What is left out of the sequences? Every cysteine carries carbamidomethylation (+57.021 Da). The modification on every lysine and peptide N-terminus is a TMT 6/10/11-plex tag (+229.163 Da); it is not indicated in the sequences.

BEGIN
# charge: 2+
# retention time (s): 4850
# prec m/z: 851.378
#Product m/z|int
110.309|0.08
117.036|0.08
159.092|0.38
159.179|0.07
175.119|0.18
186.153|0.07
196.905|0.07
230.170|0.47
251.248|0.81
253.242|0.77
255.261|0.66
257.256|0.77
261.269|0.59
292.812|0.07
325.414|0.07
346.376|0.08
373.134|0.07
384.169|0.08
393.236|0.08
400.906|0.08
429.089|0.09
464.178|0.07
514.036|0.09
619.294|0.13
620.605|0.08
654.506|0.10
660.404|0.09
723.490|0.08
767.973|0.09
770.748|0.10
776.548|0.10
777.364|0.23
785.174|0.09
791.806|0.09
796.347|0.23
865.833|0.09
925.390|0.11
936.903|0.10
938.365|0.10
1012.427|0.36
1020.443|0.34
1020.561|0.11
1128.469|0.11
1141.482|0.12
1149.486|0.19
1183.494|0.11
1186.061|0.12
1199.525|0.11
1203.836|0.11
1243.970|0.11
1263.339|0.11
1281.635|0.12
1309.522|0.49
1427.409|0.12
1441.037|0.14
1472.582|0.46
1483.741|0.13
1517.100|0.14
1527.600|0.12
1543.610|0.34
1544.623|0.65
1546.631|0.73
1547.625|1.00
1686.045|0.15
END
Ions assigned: 175.119 (y1 +R) | 619.294 (y6) | 777.364 (y8 +SA) | 1020.443 (y10 +NE) | 1149.486 (y11 +E) | 1309.522 (y12 +C) | 393.236 (b1 +Y) | 796.347 (b4 +CEN) | 925.390 (b5 +E) | 1012.427 (b6 +S) | 159.092 (Imm-W) | 230.170 (whole tag)
Match: YCENESAGSGWGR
Reliability: 0.99
Competing matches: none
Chemical formula: C68[13C]4H105N20[15N]O25S; Bond coverage: 8 of 12; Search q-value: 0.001; Precursor neutral mass: 1700.741 Da; Residues the ladder does not order: G8-G12

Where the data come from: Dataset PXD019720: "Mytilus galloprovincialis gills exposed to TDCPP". The specimen is from Mytilus galloprovincialis. Mediterranean mussels were exposed for 7 and 28 days to seawater (control), an acetone solvent control, or 10 µg/L of the flame retardant TDCPP, and their gill proteomes were compared. Gill protein pools from the six treatments were labelled with TMT 6-plex, with one pool per treatment in each of three multiplexed experiments. Each experiment was split into eight high-pH reversed-phase fractions. Conditions of this sample: run type: fraction series; material: gills; mixed conditions: control, solvent control (acetone) and TDCPP 10 µg/L at 7 and 28 days; extract: high pH reversed-phase peptide fraction; fraction: fraction 2. The digestion used trypsin. Acquired on LTQ Orbitrap Elite.